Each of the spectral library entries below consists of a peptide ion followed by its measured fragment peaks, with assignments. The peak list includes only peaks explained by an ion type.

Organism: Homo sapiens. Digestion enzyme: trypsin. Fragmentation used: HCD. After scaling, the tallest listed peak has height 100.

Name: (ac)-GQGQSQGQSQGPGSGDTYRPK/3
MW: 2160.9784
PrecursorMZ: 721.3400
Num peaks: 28
186.090 16 int(QG)
200.105 10 a2
216.100 12 int(QS)
228.100 54 b2
244.168 15 y2
285.123 22 b3
539.277 37 y10(2+)
567.785 52 y11(2+)
664.386 34 y5
675.331 40 y13(2+)
715.336 27 parent-H2O(3+)
759.360 35 y15-NH3(2+)
767.872 78 y15(2+)
768.374 92 y15(2+) 13C
822.891 27 y16-H2O(2+)
823.397 30 y16-NH3(2+)
831.903 14 y16(2+)
832.409 28 y16(2+) 13C
836.429 33 y7
866.911 12 y17-NH3(2+)
875.419 100 y17(2+)
930.435 15 y18-H2O(2+)
959.446 12 y19-NH3(2+)
967.954 50 y19(2+)
980.492 13 y9
1077.542 30 y10
1134.574 65 y11
1349.643 13 y13
P(correct): 0.99

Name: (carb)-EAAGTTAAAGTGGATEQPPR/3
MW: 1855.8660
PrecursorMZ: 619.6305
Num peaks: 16
145.061 35 a1
173.056 99 b1
175.119 32 y1
244.092 100 b2
256.129 44 int(TTA-H2O)
274.139 32 int(TTA)
315.129 35 b3
369.223 68 y3
507.262 41 y10(2+)
727.370 37 y6
855.438 26 y8
912.453 54 y9
995.482 19 y10-H2O
1013.511 22 y10
1070.523 29 y11
1141.567 23 y12
P(correct): 0.99

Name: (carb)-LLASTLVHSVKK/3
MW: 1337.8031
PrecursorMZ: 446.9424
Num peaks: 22
129.102 85 a1
130.086 8 y1-NH3
147.113 21 y1
157.097 63 b1
157.133 8 int(LA-CO)
185.129 9 int(LA)
270.181 18 b2
275.207 5 y2
405.763 6 y7(2+)
456.288 12 y8(2+)
461.310 8 y4
490.796 4 y9-H2O(2+)
499.803 42 y9(2+)
526.318 12 y10-H2O(2+)
535.322 100 y10(2+)
582.859 7 y11-H2O(2+)
591.864 56 y11(2+)
598.368 21 y5
697.435 17 y6
810.519 9 y7
911.570 5 y8
998.606 7 y9
P(correct): 0.99